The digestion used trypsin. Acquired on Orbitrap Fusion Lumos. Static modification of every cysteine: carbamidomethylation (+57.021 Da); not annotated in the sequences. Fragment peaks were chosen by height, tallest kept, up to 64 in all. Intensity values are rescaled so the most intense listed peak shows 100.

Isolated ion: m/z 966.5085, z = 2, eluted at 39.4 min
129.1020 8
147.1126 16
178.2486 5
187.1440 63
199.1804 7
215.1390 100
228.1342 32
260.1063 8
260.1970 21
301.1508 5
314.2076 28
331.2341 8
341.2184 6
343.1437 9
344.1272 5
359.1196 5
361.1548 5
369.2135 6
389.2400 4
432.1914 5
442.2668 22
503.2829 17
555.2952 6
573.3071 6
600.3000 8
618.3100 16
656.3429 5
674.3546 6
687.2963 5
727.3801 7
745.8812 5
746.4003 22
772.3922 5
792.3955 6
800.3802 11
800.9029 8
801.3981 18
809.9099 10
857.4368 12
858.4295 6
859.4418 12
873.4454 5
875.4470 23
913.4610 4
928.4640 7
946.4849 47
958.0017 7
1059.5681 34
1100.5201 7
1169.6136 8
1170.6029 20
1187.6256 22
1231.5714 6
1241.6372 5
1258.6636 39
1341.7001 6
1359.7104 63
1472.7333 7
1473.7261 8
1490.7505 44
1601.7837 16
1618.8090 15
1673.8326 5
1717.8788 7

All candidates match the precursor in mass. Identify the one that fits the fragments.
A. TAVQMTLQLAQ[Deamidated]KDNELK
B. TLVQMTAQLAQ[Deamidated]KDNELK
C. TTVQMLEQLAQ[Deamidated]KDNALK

Candidate B, TLVQMTAQLAQ[Deamidated]KDNELK.

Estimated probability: 99%
Assignments:
- 147.1126: y1
- 260.1970: y2
- 389.2400: y3
- 503.2829: y4
- 618.3100: y5
- 746.4003: y6
- 875.4470: y7
- 946.4849: y8
- 1059.5681: y9
- 1187.6256: y10
- 1258.6636: y11
- 1359.7104: y12
- 1490.7505: y13
- 745.8812: y13(2+)
- 1618.8090: y14
- 809.9099: y14(2+)
- 1717.8788: y15
- 859.4418: y15(2+)
- 215.1390: b2
- 314.2076: b3
- 442.2668: b4
- 573.3071: b5
- 674.3546: b6
- 873.4454: b8
- 772.3922: b14(2+)
- 129.1020: y1-H2O
- 600.3000: y5-H2O
- 857.4368: y7-H2O
- 1169.6136: y10-H2O
- 1170.6029: y10-NH3
- 1241.6372: y11-NH3
- 1341.7001: y12-H2O
- 1472.7333: y13-H2O
- 1473.7261: y13-NH3
- 1601.7837: y14-NH3
- 800.9029: y14-H2O(2+)
- 801.3981: y14-NH3(2+)
- 555.2952: b5-H2O
- 656.3429: b6-H2O
- 727.3801: b7-H2O
- 187.1440: a2
- 958.0017: precursor-NH3(2+)
- 228.1342: internal VQ
- 260.1063: internal QM
- 301.1508: internal TAQ
- 341.2184: internal LVQ
- 343.1437: internal QMT-H2O
- 359.1196: internal DNE
- 361.1548: internal QMT
- 432.1914: internal QMTA